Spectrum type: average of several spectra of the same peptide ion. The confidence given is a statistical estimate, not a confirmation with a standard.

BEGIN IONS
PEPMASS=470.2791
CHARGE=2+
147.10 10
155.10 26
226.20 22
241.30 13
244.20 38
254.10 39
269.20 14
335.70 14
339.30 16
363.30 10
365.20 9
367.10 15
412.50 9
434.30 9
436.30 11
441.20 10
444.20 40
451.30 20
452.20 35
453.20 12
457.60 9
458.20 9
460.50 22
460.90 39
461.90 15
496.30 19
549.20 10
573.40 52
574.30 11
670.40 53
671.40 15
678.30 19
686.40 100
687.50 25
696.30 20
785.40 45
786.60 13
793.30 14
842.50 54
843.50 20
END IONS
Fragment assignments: y1 +K (147.10); y2 +P (244.20); y4 +SL (444.20); y5 +E (573.40); y6 +I (686.40); y7 +V (785.40); y8 +G (842.50); b2 +PG (155.10); b3 +V (254.10); b4 +I (367.10); b5 +E (496.30); b7 +SL (696.30); b8 +P (793.30); b7-18 (678.30); a3 or y2-18 (226.20); y3-18 or a4 (339.30); precursor-18^2 (460.90); y5+i (574.30); y6+i (687.50); y7+i (786.60); y8+i (843.50)
Leading candidate: PGVIESLPK
Reliability: 0.99
Monoisotopic mass: 938.5437 Da; Cleavages seen: 7 of 8; Source protein: NADP-dependent 3-hydroxy acid dehydrogenase (SPAC521.03, Q9P7B4); Protein positions: 73-81; Organism: Schizosaccharomyces pombe; Order not fixed by the main ion series: S6-L7

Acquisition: Sample organism: Schizosaccharomyces pombe. Ions fragmented via CID. Fragment tolerance: 0.5 m/z.